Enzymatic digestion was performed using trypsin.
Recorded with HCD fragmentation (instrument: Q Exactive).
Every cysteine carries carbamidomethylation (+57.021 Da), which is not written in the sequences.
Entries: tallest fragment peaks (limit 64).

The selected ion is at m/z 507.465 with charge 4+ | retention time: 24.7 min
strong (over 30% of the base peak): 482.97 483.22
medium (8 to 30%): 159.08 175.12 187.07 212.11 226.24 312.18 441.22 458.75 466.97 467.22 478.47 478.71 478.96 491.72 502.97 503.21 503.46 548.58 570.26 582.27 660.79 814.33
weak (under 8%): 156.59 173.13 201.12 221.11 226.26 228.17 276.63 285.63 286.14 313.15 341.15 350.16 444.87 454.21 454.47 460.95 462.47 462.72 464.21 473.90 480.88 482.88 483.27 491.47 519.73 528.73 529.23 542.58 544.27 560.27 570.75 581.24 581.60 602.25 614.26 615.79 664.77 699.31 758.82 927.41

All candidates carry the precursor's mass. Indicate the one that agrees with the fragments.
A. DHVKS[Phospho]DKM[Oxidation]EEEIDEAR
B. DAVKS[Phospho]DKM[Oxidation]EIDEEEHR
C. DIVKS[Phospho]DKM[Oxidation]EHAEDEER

Choice B (DAVKS[Phospho]DKM[Oxidation]EIDEEEHR).

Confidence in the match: firm, 99%
Identified fragments: 482.97 = parent-H3PO4^4+, 483.22 = parent-H3PO4^4+ iso1, 159.08 = a2, 187.07 = b2, 312.18 = y2, 570.26 = y4, 491.72 = parent-CH4SO^4+ iso1, 814.33 = y6, 503.21 = parent-NH3^4+, 441.22 = y3, 175.12 = y1, 212.11 = y3-H2O^2+, 503.46 = parent-NH3^4+ iso1, 502.97 = parent-H2O^4+, 491.47 = parent-CH4SO^4+, 614.26 = y14^3+, 341.15 = y5-H2O^2+, 615.79 = b11-H3PO4^2+, 350.16 = y5^2+, 276.63 = y4-H2O^2+, 664.77 = b11^2+, 156.59 = y2^2+, 221.11 = y3^2+, 699.31 = y5, 286.14 = b3, 228.17 = VK internal, 464.21 = y7^2+, 529.23 = y8^2+ iso1, 519.73 = y8-H2O^2+, 528.73 = y8^2+, 927.41 = y7, 460.95 = y14^4+, 285.63 = y4^2+, 581.24 = b5, 602.25 = y9^2+, 482.88 = y11^3+